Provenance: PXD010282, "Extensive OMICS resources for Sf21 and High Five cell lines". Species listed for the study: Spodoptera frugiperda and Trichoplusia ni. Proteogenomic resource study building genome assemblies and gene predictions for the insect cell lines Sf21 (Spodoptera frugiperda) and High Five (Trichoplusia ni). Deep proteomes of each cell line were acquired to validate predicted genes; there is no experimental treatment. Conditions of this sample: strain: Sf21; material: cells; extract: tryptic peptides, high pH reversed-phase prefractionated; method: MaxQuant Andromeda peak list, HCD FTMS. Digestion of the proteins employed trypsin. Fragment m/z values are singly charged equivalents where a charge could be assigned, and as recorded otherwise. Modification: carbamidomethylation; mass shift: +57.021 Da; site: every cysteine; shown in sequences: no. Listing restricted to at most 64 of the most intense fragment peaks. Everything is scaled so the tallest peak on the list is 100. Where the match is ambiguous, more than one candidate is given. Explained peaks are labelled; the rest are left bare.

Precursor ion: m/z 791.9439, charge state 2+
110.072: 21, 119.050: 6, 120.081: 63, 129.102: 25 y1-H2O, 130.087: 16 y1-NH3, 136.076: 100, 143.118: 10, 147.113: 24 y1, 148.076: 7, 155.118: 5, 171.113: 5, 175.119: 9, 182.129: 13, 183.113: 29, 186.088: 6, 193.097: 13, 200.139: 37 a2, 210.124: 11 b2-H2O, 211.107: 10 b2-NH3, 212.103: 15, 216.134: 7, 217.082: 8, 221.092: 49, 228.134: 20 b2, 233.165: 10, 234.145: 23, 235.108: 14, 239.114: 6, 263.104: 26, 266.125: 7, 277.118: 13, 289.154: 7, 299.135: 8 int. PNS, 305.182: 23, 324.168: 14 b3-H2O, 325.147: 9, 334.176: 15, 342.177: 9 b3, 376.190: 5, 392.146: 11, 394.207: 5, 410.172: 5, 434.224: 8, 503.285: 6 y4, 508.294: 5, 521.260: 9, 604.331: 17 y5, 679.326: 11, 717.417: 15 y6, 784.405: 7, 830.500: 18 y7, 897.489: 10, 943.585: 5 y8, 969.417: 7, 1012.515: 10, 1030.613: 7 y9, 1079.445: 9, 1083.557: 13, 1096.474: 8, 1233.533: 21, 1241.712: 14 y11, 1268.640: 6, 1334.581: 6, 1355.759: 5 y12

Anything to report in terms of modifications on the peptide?
No modification to report.

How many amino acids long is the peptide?
It has 14 residues.

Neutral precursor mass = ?
M = (m/z − 1.00728) × 2 = 1581.873 Da.

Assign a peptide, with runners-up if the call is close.
1) QVNPNSIIITNLEK, almost certain

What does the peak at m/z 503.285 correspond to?
That's y4 at m/z 503.285, in other words the last 4 residues (NLEK), charge 1+.

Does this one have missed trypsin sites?
There are none.